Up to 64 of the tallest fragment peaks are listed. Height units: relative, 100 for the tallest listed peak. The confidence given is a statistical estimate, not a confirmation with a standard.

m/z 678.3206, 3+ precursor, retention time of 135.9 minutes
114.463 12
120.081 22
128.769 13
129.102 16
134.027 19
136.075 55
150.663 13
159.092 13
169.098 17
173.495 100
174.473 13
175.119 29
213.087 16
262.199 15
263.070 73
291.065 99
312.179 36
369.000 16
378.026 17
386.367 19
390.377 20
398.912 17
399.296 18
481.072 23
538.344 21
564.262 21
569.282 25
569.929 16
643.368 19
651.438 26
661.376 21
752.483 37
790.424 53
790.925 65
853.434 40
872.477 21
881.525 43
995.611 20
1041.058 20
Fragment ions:
* 134.027 = a1
* 136.075 = immonium Y
* 169.098 = PA internal
* 175.119 = y1
* 263.070 = a2
* 291.065 = b2
* 312.179 = y2
* 538.344 = y4
* 651.438 = y5
* 752.483 = y6
* 790.424 = y14++
* 790.925 = y14++ iso1
* 881.525 = y7
Match: C(cm)EYPAAC(cm)NALETLLIHR
Probability: 0.99
Modifications: carboxymethylation on C1 and carboxymethylation on C7
Calculated monoisotopic mass: 2031.9394 Da
Explained intensity: 50%
Cleavages seen: 8 of 16
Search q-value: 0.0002
Protein's organism: Homo sapiens
Precursor neutral mass: 2031.940 Da
Order not fixed by the main ion series: C1-E2, P4-L10

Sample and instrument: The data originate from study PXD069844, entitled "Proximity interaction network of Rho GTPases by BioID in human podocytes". The sample derives from Homo sapiens. Protease: trypsin. MS instrument: Orbitrap Fusion.